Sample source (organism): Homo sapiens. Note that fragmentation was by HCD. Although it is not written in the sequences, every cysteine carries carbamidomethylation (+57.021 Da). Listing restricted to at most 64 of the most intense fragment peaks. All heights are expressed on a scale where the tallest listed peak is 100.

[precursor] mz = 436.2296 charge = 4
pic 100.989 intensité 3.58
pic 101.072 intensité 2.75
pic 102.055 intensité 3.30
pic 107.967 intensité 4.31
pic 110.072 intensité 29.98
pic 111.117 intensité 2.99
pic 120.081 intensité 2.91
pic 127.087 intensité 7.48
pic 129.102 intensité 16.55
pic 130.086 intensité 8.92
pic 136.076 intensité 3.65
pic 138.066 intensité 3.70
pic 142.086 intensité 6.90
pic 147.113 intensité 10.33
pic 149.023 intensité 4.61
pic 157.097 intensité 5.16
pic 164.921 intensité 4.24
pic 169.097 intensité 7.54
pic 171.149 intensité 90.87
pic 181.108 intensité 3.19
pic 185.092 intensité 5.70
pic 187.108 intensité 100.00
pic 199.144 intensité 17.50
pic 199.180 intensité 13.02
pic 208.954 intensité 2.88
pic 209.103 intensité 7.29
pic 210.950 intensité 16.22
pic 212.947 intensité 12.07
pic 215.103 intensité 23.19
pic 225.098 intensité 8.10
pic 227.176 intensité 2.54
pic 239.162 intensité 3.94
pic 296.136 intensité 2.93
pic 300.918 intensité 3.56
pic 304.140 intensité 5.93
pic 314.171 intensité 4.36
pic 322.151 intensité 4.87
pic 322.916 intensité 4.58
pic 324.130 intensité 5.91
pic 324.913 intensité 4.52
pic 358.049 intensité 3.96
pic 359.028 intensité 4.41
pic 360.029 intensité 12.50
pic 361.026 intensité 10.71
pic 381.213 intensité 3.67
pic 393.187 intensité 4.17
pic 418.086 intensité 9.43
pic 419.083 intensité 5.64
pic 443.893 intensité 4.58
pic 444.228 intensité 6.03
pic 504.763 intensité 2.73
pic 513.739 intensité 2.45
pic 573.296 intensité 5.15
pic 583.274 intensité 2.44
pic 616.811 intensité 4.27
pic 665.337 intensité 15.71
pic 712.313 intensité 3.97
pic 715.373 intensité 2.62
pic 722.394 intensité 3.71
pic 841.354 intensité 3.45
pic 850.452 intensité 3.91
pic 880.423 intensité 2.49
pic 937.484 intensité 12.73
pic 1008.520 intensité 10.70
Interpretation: VVDVPSHASQSARFNK (99%)
Modifications: none
Molecular formula: C75H120N24O24
Matched intensity: 44%
Protein: Atrophin-1 (ATN1, P54259)
Residues: 753-768
Protein's organism: Homo sapiens
Measured neutral mass: 1740.889 Da
Residues the ladder does not order: S11-N15
Explained peaks:
pic 100.989 intensité 3.58 (unknown)
pic 101.072 intensité 2.75 (imm. Q)
pic 102.055 intensité 3.30 (unknown)
pic 107.967 intensité 4.31 (unknown)
pic 110.072 intensité 29.98 (imm. H)
pic 111.117 intensité 2.99 (unknown)
pic 120.081 intensité 2.91 (imm. F)
pic 127.087 intensité 7.48 (unknown)
pic 129.102 intensité 16.55 (y1-H2O)
pic 130.086 intensité 8.92 (y1-NH3)
pic 136.076 intensité 3.65 (unknown)
pic 138.066 intensité 3.70 (unknown)
pic 142.086 intensité 6.90 (unknown)
pic 147.113 intensité 10.33 (y1)
pic 149.023 intensité 4.61 (unknown)
pic 157.097 intensité 5.16 (unknown)
pic 164.921 intensité 4.24 (unknown)
pic 169.097 intensité 7.54 (unknown)
pic 171.149 intensité 90.87 (a2)
pic 181.108 intensité 3.19 (unknown)
pic 185.092 intensité 5.70 (unknown)
pic 187.108 intensité 100.00 (unknown)
pic 199.144 intensité 17.50 (b2)
pic 199.180 intensité 13.02 (unknown)
pic 208.954 intensité 2.88 (unknown)
pic 209.103 intensité 7.29 (unknown)
pic 210.950 intensité 16.22 (unknown)
pic 212.947 intensité 12.07 (unknown)
pic 215.103 intensité 23.19 (unknown)
pic 225.098 intensité 8.10 (unknown)
pic 227.176 intensité 2.54 (unknown)
pic 239.162 intensité 3.94 (unknown)
pic 296.136 intensité 2.93 (int. SHA)
pic 300.918 intensité 3.56 (unknown)
pic 304.140 intensité 5.93 (int. PSH-H2O)
pic 314.171 intensité 4.36 (b3)
pic 322.151 intensité 4.87 (int. PSH)
pic 322.916 intensité 4.58 (unknown)
pic 324.130 intensité 5.91 (unknown)
pic 324.913 intensité 4.52 (unknown)
pic 358.049 intensité 3.96 (unknown)
pic 359.028 intensité 4.41 (unknown)
pic 360.029 intensité 12.50 (unknown)
pic 361.026 intensité 10.71 (unknown)
pic 381.213 intensité 3.67 (unknown)
pic 393.187 intensité 4.17 (int. PSHA)
pic 418.086 intensité 9.43 (unknown)
pic 419.083 intensité 5.64 (unknown)
pic 443.893 intensité 4.58 (y12+++)
pic 444.228 intensité 6.03 (y12+++ M+1)
pic 504.763 intensité 2.73 (y9++)
pic 513.739 intensité 2.45 (unknown)
pic 573.296 intensité 5.15 (y10++)
pic 583.274 intensité 2.44 (unknown)
pic 616.811 intensité 4.27 (y11++)
pic 665.337 intensité 15.71 (y12++)
pic 712.313 intensité 3.97 (unknown)
pic 715.373 intensité 2.62 (unknown)
pic 722.394 intensité 3.71 (y6)
pic 841.354 intensité 3.45 (unknown)
pic 850.452 intensité 3.91 (y7)
pic 880.423 intensité 2.49 (unknown)
pic 937.484 intensité 12.73 (y8)
pic 1008.520 intensité 10.70 (y9)